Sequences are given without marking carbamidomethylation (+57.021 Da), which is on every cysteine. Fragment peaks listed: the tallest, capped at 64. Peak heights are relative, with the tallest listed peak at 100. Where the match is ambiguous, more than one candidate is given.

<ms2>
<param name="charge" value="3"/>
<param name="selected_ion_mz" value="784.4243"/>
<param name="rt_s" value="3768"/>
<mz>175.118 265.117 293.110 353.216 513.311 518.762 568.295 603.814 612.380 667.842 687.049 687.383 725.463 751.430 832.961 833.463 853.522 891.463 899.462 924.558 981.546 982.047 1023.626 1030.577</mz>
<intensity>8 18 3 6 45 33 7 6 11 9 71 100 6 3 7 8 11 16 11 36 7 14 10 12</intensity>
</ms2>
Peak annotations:
687.383 y20^3 iso1
687.049 y20^3
513.311 y4
924.558 y8
265.117 a2
982.047 y19^2 iso1
853.522 y7
612.380 y5
1023.626 y9
833.463 y16^2 iso1
175.118 y1
981.546 y19^2
832.961 y16^2
725.463 y6
751.430 y15^2
293.110 b2
Interpretation: EYPPSIYGGAGVHVAQLVPQLR
Certainty: 99%
Molecular formula: C108H167N29O30; Explained intensity: 78%; Bonds covered: 11 of 21; Order not fixed by the main ion series: E1-Y2, P4-I6, G8-H13, P19-L21

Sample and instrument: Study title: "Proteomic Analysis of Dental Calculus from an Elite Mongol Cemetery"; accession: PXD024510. Experimental condition: organism: Homo sapiens; material: dental calculus (archaeological); extract: SP3 protein extraction, trypsin digest. The digestion used trypsin. The instrument in this experiment was Q Exactive.